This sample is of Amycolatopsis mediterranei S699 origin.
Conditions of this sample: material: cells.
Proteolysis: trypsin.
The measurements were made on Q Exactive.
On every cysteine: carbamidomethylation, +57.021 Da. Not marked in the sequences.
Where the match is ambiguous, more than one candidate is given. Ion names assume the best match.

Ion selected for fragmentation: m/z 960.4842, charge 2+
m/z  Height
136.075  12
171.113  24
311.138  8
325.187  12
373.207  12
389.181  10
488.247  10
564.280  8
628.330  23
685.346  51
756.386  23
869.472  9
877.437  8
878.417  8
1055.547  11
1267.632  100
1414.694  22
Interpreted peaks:
ion	m/z
immonium Y	136.08
b2	171.11
internal YF	311.14
b4-H2O	325.19
y3	373.21
b5-H2O	488.25
y6	628.33
y7	685.35
y8	756.39
y9	869.47
y10	1055.55
y12	1267.63
y13	1414.69
Plausible peptides:
1) VAATYFPDWLAGPGTPEK, probability 99%
Molecular formula: C91H130N20O26
Theoretical neutral mass: 1918.9465 Da
Precursor error: +3.8 ppm
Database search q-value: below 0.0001